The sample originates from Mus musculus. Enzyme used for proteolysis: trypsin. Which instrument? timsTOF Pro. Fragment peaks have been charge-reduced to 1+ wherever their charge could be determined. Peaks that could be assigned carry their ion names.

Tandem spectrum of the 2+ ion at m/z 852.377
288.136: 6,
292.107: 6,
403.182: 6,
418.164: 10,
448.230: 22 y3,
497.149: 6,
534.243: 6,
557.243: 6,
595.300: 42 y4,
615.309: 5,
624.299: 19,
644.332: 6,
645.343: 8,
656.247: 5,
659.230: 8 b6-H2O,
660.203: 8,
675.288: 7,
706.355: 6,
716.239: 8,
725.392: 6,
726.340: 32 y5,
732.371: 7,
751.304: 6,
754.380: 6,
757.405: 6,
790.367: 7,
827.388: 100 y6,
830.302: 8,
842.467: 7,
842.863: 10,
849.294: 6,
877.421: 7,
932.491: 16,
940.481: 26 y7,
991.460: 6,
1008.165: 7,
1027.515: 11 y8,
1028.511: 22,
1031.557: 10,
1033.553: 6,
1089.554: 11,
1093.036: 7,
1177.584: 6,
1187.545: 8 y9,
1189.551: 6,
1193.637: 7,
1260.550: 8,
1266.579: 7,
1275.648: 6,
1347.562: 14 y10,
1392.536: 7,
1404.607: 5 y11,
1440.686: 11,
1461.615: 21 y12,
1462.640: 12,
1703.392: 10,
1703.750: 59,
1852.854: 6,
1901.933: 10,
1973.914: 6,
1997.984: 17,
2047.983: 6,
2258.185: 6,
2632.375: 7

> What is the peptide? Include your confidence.
- EIGGC[Carbamidomethyl]C[Carbamidomethyl]SLTMFC[Carbamidomethyl]IR (99%)

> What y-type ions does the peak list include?
y3, y4, y5, y6, y7, y8, y9, y10, y11 and y12.

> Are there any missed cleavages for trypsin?
Count: 0.

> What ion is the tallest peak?
The peak at m/z 827.388 is y6: the last 6 residues (TMFCIR), charge 1+.